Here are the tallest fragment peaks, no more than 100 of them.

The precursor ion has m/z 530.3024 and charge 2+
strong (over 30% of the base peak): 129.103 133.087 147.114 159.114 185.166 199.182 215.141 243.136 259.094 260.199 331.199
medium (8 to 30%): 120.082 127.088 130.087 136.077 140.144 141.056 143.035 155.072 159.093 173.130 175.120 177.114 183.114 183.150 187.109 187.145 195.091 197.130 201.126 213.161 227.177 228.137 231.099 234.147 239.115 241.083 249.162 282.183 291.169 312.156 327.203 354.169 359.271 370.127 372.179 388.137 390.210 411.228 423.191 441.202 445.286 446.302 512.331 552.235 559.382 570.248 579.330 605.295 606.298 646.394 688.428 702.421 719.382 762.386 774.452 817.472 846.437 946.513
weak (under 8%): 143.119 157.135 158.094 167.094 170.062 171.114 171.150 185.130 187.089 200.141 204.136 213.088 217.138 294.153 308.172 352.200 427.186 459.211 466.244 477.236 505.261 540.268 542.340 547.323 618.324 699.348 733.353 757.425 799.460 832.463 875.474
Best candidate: LEEELSVLK (prob. 99%)
Elemental formula: C47H82N10O17; Theoretical neutral mass: 1058.5859 Da; Explained intensity: 29%; Bond coverage: 8 of 8; Source protein: Golgin subfamily A member 4 (GOLGA4, Q13439); Species: Homo sapiens; Observed mass: 1058.590 Da; Residues the ladder does not order: none
Peaks accounted for:
y1+ 147.114
y2+ 260.199
y3+ 359.271
y4+ 446.302
y5+ 559.382
y6+ 688.428
y7+ 817.472
y8+ 946.513
b2+ 243.136
b3+ 372.179
y1-H2O+ 129.103
y1-NH3+ 130.087
y7-H2O+ 799.460
b3-H2O+ 354.169
a2+ 215.141
internal EEE-H2O 370.127
internal EEE 388.137
internal EELS 459.211

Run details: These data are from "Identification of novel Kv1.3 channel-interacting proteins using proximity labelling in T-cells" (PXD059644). Organism: Homo sapiens. Experimental condition: strain: Jurkat clone E6-1; material: cells; medium: RPMI-1640 with 10% FBS. Proteins were proteolysed with trypsin. Which instrument? Q Exactive. Multiply charged fragments may be listed at their singly charged m/z, since the data were charge-deconvoluted.